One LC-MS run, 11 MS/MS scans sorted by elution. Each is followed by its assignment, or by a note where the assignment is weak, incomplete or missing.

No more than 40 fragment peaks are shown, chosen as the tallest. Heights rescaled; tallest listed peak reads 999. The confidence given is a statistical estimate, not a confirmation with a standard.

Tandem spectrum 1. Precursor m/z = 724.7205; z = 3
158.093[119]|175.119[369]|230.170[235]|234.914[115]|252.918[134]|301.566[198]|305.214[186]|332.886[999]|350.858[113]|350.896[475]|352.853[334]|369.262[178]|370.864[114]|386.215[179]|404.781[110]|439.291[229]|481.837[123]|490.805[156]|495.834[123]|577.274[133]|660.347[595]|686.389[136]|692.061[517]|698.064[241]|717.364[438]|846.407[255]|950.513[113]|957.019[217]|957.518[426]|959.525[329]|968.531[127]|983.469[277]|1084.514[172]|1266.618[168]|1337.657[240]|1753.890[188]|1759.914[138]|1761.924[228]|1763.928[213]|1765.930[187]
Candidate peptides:
  (tmtpro)-K(tmtpro)AS(ph)LTHEQQQSAR - 99%
Mods: a TMTpro tag on the N-terminus, a TMTpro tag on K1 and phosphorylation on S3
Molecular formula: C76[13C]14H153N24[15N]4O31P
Fragment assignments: {"175.119": "y_1 +R", "717.364": "y_6", "846.407": "y_7 +E", "983.469": "y_8 +H", "1084.514": "y_9 +T", "369.262": "b_1++ +(tmtpro)-K(tmtpro)", "404.781": "b_2++ +A", "158.093": "y_1-NH3", "1266.618": "y_11-H3PO4", "1337.657": "y_12-H3PO4", "439.291": "b_3-H3PO4++", "495.834": "b_4-H3PO4++", "692.061": "parent-H3PO4+++", "305.214": "intact tag"}

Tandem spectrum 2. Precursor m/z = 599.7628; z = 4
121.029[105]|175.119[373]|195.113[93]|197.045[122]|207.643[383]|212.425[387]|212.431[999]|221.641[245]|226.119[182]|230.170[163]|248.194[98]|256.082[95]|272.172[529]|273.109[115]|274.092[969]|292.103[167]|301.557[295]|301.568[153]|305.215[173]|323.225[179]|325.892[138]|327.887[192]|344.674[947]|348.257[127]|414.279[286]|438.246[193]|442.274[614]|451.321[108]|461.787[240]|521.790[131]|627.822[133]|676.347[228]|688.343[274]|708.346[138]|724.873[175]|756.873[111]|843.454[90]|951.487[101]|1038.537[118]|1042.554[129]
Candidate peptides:
  (tmtpro)-HMDPPPAPM(ox)QDRS(ph)PS(ph)PR - 90%
Mods: a TMTpro tag on the N-terminus, oxidation on M9, phosphorylation on S13 and phosphorylation on S15
Molecular formula: C88[13C]7H153N27[15N]2O35P2S2
Fragment assignments: {"175.119": "y_1 +R", "272.172": "y_2 +P", "442.274": "b_1 +(tmtpro)-H", "221.641": "b_1++", "688.343": "b_3 +MD", "344.674": "b_3++", "438.246": "y_4-H3PO4", "414.279": "a_1", "305.215": "intact tag"}

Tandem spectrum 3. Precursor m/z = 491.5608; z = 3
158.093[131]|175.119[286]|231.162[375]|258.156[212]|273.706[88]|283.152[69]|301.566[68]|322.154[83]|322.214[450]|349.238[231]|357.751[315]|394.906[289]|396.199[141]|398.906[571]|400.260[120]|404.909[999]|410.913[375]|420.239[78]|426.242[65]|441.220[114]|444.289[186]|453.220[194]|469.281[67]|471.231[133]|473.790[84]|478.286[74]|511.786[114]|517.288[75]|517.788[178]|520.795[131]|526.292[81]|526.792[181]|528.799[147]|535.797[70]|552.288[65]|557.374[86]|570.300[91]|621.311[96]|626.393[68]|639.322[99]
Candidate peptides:
  (tmtpro)-RLS(ph)VGS(ph)SM(ox)R - 65%
  (tmtpro)-RLS(ph)VGSS(ph)M(ox)R - 35%
The fragments leave the site open.
Fragment assignments (best match): {"175.119": "y_1 +R", "322.154": "y_2 +M(ox)", "231.162": "b_1++ +(tmtpro)-R", "158.093": "y_1-NH3", "258.156": "y_2-CH4SO", "557.374": "b_2-NH3", "322.214": "b_3-H3PO4++", "400.260": "b_5-H3PO4++"}

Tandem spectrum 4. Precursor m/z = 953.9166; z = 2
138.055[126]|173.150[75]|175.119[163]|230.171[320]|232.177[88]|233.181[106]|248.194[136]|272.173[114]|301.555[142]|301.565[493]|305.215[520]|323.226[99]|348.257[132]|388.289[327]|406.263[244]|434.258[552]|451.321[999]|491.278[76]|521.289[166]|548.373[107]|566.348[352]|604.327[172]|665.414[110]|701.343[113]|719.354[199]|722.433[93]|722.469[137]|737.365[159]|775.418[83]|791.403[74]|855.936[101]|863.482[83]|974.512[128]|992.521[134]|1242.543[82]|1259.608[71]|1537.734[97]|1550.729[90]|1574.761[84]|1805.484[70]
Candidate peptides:
  (tmtpro)-EST(ph)DES(ph)EVDK(tmtpro) - 98%
Mods: a TMTpro tag on the N-terminus, phosphorylation on T3, phosphorylation on S6 and a TMTpro tag on K10
Molecular formula: C60[13C]14H123N13[15N]4O36P2
Fragment assignments: {"451.321": "y_1 +K(tmtpro)", "566.348": "y_2 +D", "665.414": "y_3 +V", "434.258": "b_1 +(tmtpro)-E", "521.289": "b_2 +S", "863.482": "y_5-H3PO4", "992.521": "y_6-H3PO4", "604.327": "b_3-H3PO4", "719.354": "b_4-H3PO4", "406.263": "a_1", "305.215": "intact tag"}

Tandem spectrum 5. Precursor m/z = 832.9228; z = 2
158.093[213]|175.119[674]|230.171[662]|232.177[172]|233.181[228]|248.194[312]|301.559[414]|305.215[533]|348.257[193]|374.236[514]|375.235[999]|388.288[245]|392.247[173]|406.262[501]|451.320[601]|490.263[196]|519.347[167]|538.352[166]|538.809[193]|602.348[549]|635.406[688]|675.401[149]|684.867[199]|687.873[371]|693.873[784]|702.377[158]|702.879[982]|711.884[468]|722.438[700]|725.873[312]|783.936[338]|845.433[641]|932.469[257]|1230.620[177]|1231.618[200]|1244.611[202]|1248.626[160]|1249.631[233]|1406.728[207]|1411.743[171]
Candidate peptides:
  (tmtpro)-S(ph)LDQDSPSK(tmtpro) - 99%
Mods: a TMTpro tag on the N-terminus, phosphorylation on S1 and a TMTpro tag on K9
Molecular formula: C55[13C]14H116N13[15N]4O27P
Fragment assignments: {"451.320": "y_1 +K(tmtpro)", "538.352": "y_2 +S", "635.406": "y_3 +P", "722.438": "y_4 +S", "602.348": "b_3-H3PO4", "845.433": "b_5-H3PO4", "932.469": "b_6-H3PO4", "783.936": "parent-H3PO4++", "305.215": "intact tag"}

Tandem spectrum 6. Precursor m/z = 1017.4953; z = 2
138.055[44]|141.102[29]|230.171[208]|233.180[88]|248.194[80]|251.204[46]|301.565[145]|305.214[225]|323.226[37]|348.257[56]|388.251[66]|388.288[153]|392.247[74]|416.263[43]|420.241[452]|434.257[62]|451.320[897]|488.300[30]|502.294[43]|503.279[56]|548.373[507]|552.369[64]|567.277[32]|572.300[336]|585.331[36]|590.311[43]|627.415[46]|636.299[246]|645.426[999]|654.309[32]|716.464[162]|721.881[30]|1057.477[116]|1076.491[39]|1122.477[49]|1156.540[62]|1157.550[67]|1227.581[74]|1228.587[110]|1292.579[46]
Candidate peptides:
  (tmtpro)-DM(ox)SPS(ph)EGDVAPPK(tmtpro) - 55%
  (tmtpro)-DM(ox)S(ph)PSEGDVAPPK(tmtpro) - 45%
The fragments leave the site open.
Fragment assignments (best match): {"451.320": "y_1 +K(tmtpro)", "548.373": "y_2 +P", "645.426": "y_3 +P", "716.464": "y_4 +A", "420.241": "b_1 +(tmtpro)-D", "567.277": "b_2 +M(ox)", "654.309": "b_3 +S", "627.415": "y_3-H2O", "503.279": "b_2-CH4SO", "590.311": "b_3-CH4SO", "636.299": "b_3-H2O", "392.247": "a_1", "305.214": "intact tag"}

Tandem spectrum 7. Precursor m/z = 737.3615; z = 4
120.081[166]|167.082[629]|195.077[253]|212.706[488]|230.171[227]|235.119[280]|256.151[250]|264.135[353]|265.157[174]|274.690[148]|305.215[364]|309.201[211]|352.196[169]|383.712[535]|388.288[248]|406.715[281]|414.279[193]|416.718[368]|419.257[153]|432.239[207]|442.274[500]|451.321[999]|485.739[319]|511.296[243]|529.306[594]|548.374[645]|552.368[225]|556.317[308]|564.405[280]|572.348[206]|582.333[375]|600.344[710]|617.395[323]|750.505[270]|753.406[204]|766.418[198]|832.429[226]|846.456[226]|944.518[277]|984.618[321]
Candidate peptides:
  (tmtpro)-HSAPS(ph)PPVSVGS(ph)EEHPHSVLK(tmtpro) - 80%
  (tmtpro)-HSAPS(ph)PPVS(ph)VGSEEHPHSVLK(tmtpro) - 10%
The fragments leave the site open.
Fragment assignments (best match): {"451.321": "y_1 +K(tmtpro)", "564.405": "y_2 +L", "750.505": "y_4 +SV", "984.618": "y_6 +PH", "442.274": "b_1 +(tmtpro)-H", "529.306": "b_2 +S", "265.157": "b_2++", "600.344": "b_3 +A", "753.406": "y_11-H3PO4++", "846.456": "y_13-H3PO4++", "944.518": "y_15-H3PO4++", "511.296": "b_2-H2O", "256.151": "b_2-H2O++", "582.333": "b_3-H2O", "766.418": "b_5-H3PO4", "383.712": "b_5-H3PO4++", "432.239": "b_6-H3PO4++", "414.279": "a_1", "572.348": "a_3", "235.119": "internal HP", "305.215": "intact tag"}

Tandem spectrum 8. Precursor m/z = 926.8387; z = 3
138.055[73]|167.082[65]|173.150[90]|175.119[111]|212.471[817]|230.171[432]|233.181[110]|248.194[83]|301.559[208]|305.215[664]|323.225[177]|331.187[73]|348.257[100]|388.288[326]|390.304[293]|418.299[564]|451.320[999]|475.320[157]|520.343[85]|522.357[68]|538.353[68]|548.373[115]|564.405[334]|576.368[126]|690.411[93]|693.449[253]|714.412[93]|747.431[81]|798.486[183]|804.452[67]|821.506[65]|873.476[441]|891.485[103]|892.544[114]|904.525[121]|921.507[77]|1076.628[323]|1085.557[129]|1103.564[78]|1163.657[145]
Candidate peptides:
  (tmtpro)-LGTGGGGS(ph)PDK(tmtpro)SPSAQELK(tmtpro) - 99%
Mods: a TMTpro tag on the N-terminus, phosphorylation on S8, a TMTpro tag on K11 and a TMTpro tag on K19
Molecular formula: C98[13C]21H200N25[15N]6O41P
Fragment assignments: {"451.320": "y_1 +K(tmtpro)", "564.405": "y_2 +L", "693.449": "y_3 +E", "821.506": "y_4 +Q", "892.544": "y_5 +A", "1076.628": "y_7 +PS", "1163.657": "y_8 +S", "798.486": "y_9++ +K(tmtpro)", "904.525": "y_11++ +PD", "418.299": "b_1 +(tmtpro)-L", "475.320": "b_2 +G", "576.368": "b_3 +T", "690.411": "b_5 +GG", "747.431": "b_6 +G", "804.452": "b_7 +G", "873.476": "b_8-H3PO4", "1085.557": "b_10-H3PO4", "390.304": "a_1", "548.373": "a_3", "520.343": "internal K(tmtpro)S", "305.215": "intact tag"}

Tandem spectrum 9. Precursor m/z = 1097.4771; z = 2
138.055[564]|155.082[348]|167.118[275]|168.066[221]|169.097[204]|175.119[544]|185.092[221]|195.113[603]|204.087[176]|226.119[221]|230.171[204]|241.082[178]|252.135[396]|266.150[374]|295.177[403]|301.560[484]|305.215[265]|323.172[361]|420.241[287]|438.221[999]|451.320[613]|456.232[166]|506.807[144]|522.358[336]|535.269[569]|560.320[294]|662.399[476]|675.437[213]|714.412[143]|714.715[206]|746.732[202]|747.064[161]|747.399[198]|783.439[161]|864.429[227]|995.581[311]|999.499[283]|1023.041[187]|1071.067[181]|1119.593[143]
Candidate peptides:
  (tmtpro)-DDISEIQS(ph)LAS(ph)DHSGR - 55%
  (tmtpro)-DDISEIQS(ph)LASDHS(ph)GR - 10%
  (tmtpro)-DDIS(ph)EIQSLAS(ph)DHSGR - 10%
  (tmtpro)-DDISEIQSLAS(ph)DHS(ph)GR - 10%
  something unlisted - 15%
The fragments leave the site open.
Fragment assignments (best match): {"175.119": "y_1 +R", "456.232": "y_4 +HSG", "420.241": "b_1 +(tmtpro)-D", "535.269": "b_2 +D", "864.429": "b_5 +ISE", "438.221": "y_4-H2O", "305.215": "intact tag"}

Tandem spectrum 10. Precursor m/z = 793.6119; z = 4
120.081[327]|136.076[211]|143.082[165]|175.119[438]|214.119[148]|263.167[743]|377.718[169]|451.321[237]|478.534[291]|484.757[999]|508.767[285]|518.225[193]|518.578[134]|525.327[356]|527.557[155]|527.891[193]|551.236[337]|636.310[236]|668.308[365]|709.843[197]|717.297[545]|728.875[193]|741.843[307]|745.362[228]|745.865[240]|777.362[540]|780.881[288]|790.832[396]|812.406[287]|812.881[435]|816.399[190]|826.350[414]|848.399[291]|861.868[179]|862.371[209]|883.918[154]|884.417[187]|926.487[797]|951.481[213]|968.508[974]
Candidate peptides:
  (tmtpro)-RS(ph)HSFDM(ox)GDFAAAAAAVPGGYS(ph)PPRR - 45%
  (tmtpro)-RSHS(ph)FDM(ox)GDFAAAAAAVPGGYS(ph)PPRR - 45%
The fragments leave the site open.
Fragment assignments (best match): {"175.119": "y_1 +R", "525.327": "y_4 +PPR", "263.167": "y_4++", "717.297": "b_9++", "478.534": "b_9+++", "790.832": "b_10++ +F", "527.557": "b_10+++", "826.350": "b_11++ +A", "551.236": "b_11+++", "861.868": "b_12++ +A", "968.508": "y_9-H3PO4", "484.757": "y_9-H3PO4++", "377.718": "b_4-H3PO4++", "508.767": "b_6-H3PO4++", "668.308": "b_9-H3PO4++", "741.843": "b_10-H3PO4++", "777.362": "b_11-H3PO4++", "812.881": "b_12-H3PO4++", "848.399": "b_13-H3PO4++", "883.918": "b_14-H3PO4++", "143.082": "internal AA", "214.119": "internal AAA", "120.081": "Imm-F", "136.076": "Imm-Y", "527.891": "b_10+++ isotope", "862.371": "b_12++ isotope", "884.417": "b_14-H3PO4++ isotope"}

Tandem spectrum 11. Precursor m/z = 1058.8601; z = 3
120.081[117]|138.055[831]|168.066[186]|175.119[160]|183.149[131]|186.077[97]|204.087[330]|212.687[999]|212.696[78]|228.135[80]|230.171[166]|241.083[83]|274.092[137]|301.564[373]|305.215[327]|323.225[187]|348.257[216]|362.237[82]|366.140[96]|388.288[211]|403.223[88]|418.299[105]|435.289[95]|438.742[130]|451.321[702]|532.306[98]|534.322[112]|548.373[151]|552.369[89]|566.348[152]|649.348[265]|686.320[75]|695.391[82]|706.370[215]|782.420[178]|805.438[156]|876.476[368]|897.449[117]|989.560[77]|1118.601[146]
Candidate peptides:
  (tmtpro)-TQDGVALEIQPLNS(ph)QEGLDSEDK(tmtpro) - 99%
Mods: a TMTpro tag on the N-terminus, phosphorylation on S14 and a TMTpro tag on K23
Molecular formula: C119[13C]14H219N30[15N]4O52P
Fragment assignments: {"451.321": "y_1 +K(tmtpro)", "566.348": "y_2 +D", "695.391": "y_3 +E", "782.420": "y_4 +S", "897.449": "y_5 +D", "534.322": "b_2 +(tmtpro)-TQ", "649.348": "b_3 +D", "706.370": "b_4 +G", "805.438": "b_5 +V", "876.476": "b_6 +A", "989.560": "b_7 +L", "1118.601": "b_8 +E", "228.135": "internal GVA", "305.215": "intact tag"}

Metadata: Material from Mus musculus was analysed. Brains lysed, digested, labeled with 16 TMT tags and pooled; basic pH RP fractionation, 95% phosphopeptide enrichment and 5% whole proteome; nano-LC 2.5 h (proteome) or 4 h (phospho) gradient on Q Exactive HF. Sample details: material: brain. Digestion was done with trypsin. Acquired on Q Exactive HF with HCD.